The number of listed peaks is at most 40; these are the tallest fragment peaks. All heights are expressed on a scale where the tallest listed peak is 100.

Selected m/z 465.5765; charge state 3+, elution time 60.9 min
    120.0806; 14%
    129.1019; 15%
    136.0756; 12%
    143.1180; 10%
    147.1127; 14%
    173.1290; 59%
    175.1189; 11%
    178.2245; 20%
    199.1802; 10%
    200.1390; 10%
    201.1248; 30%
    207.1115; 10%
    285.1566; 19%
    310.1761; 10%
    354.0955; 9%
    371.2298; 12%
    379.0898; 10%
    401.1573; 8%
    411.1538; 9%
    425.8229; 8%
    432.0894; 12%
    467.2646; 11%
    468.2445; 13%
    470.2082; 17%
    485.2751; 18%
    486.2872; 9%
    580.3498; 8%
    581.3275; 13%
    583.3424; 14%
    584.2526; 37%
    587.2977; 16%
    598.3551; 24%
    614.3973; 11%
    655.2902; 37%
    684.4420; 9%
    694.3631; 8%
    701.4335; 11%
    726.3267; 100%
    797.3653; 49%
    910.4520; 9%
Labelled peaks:
147.1127,y1 +K
310.1761,y2 +Y
470.2082,y3 +C[+57.0215]
584.2526,y4 +N
655.2902,y5 +A
726.3267,y6 +A
797.3653,y7 +A
910.4520,y8 +L
201.1248,b2 +SL
371.2298,b4 +VA
485.2751,b5 +N
598.3551,b6 +L
129.1019,y1-H2O
467.2646,b5-H2O
468.2445,b5-NH3
580.3498,b6-H2O
581.3275,b6-NH3
173.1290,a2
285.1566,internal VAN
136.0756,Y immonium
Possible peptides: {"SLVANLAAANC[+57.0215]YK": 0.99}
Elemental formula: C60H99N17O19S
Mass error: +3.8 ppm
Bond coverage: 10 of 12
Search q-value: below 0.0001
From protein: Adenosine kinase (Adk, P55264)
Residues: 149-161
Observed mass: 1393.708 Da

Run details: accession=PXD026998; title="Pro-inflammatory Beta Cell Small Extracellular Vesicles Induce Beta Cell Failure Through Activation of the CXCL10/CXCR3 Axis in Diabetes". Derived from Mus musculus. Recorded for this sample: strain: MIN6; material: small extracellular vesicles from beta cells; treatment: pro-inflammatory cytokines. Enzyme: trypsin. MS/MS on Orbitrap Fusion Lumos, fragmentation by HCD.